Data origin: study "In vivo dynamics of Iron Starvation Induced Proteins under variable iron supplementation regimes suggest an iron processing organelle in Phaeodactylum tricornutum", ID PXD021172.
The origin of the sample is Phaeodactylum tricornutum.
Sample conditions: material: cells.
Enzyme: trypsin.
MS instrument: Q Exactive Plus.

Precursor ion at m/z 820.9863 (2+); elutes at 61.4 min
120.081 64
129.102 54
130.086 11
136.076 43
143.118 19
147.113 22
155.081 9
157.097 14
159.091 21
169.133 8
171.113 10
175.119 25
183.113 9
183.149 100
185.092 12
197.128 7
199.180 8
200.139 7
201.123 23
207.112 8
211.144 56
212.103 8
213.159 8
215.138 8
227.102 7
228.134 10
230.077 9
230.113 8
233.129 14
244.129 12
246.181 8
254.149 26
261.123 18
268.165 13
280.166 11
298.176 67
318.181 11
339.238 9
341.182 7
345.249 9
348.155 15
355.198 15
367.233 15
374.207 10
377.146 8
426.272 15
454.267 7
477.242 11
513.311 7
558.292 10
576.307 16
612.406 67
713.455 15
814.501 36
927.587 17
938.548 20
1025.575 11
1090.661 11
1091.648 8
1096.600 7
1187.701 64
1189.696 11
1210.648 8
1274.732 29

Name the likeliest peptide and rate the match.
1) GVPISPYLTTPGIVVK: near certain, 99%

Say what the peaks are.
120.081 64 none
129.102 54 a2
130.086 11 y1-NH3
136.076 43 Imm-Y
143.118 19 none
147.113 22 y1
155.081 9 none
157.097 14 b2
159.091 21 none
169.133 8 none
171.113 10 none
175.119 25 none
183.113 9 none
183.149 100 none
185.092 12 none
197.128 7 none
199.180 8 none
200.139 7 none
201.123 23 none
207.112 8 none
211.144 56 none
212.103 8 none
213.159 8 none
215.138 8 none
227.102 7 none
228.134 10 none
230.077 9 none
230.113 8 none
233.129 14 none
244.129 12 none
246.181 8 y2
254.149 26 b3
261.123 18 none
268.165 13 int. PGI
280.166 11 int. PIS-H2O
298.176 67 int. PIS
318.181 11 none
339.238 9 a4
341.182 7 none
345.249 9 y3
348.155 15 int. SPY
355.198 15 none
367.233 15 b4
374.207 10 int. PYL
377.146 8 none
426.272 15 a5
454.267 7 b5
477.242 11 none
513.311 7 none
558.292 10 int. PISPY
576.307 16 none
612.406 67 y6
713.455 15 y7
814.501 36 y8
927.587 17 y9
938.548 20 none
1025.575 11 none
1090.661 11 none
1091.648 8 none
1096.600 7 none
1187.701 64 y11
1189.696 11 none
1210.648 8 none
1274.732 29 y12

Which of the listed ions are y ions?
y1, y2, y3, y6, y7, y8, y9, y11 and y12.

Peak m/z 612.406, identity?
Peak at m/z 612.406, assigned y6: the last 6 residues (PGIVVK), charge 1+.